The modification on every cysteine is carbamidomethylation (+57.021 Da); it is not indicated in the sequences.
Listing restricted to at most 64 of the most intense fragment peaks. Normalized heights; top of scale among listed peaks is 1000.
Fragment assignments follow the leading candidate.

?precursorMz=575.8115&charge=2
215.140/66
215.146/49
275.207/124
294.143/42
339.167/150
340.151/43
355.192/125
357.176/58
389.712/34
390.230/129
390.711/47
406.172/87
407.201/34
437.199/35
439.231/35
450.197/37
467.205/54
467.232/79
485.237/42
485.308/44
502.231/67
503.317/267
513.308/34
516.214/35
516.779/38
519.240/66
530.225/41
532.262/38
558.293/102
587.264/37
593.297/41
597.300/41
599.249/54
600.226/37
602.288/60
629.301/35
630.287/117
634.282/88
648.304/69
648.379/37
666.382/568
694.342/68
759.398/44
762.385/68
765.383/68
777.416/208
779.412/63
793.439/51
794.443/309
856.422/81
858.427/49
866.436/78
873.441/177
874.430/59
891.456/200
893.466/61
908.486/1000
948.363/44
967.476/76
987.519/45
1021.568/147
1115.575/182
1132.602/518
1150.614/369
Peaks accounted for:
ion	m/z
y2	275.207
y3	390.230
y4	503.317
y5	666.382
y6	794.443
y7	908.486
y8	1021.568
b3	357.176
b4	485.237
b5	648.304
y4-H2O	485.308
y5-H2O	648.379
y6-NH3	777.416
y7-NH3	891.456
b3-H2O	339.167
b3-NH3	340.151
b4-H2O	467.232
b5-H2O	630.287
a2	215.140
p	1150.614
internal-NQY	406.172
Best candidate: EINQYLDKK, almost certain
PTMs: none
Theoretical neutral mass: 1149.6030 Da
Explained intensity: 58%
Bond coverage: 7 of 8
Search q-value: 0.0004
Stretches of unproven order: none

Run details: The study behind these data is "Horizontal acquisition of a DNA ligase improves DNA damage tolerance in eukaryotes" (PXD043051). Origin (species): Adineta vaga. Proteins were subjected to digestion with trypsin. The spectra were recorded on timsTOF Pro.